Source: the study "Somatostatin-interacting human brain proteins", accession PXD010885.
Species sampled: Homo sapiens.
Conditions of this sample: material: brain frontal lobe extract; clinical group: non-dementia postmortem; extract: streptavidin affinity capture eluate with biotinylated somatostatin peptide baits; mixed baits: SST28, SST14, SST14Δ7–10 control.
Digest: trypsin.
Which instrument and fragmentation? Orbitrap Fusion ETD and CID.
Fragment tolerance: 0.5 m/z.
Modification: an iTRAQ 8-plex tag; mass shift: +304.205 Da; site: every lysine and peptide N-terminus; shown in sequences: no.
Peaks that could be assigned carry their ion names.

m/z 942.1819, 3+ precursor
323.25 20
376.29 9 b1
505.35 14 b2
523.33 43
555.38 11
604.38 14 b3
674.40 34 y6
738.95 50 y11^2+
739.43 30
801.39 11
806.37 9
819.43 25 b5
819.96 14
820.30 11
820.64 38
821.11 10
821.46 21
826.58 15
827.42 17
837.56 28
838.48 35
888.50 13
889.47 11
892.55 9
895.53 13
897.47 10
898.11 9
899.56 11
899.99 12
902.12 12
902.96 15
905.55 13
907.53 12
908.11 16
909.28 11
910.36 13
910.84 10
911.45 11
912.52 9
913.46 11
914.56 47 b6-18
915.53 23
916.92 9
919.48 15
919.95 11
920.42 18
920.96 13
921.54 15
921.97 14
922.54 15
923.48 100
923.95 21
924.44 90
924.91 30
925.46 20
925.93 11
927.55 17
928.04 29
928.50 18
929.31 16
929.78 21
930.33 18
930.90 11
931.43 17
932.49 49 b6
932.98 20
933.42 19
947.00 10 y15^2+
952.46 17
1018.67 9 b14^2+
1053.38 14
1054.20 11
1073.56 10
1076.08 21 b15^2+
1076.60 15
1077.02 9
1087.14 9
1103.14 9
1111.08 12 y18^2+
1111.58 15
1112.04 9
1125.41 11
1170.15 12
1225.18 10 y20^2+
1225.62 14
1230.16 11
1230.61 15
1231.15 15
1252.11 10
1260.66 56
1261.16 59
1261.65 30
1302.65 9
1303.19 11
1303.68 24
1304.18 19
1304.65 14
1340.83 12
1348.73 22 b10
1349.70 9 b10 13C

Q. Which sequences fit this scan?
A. AEVNTIPGFDGVVKDAEEAVR [99%]

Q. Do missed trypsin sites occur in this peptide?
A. Yes; the enzyme missed 1, after K14.

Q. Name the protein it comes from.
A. Propionyl-CoA carboxylase alpha chain, mitochondrial (PCCA, P05165), residues 187 to 207.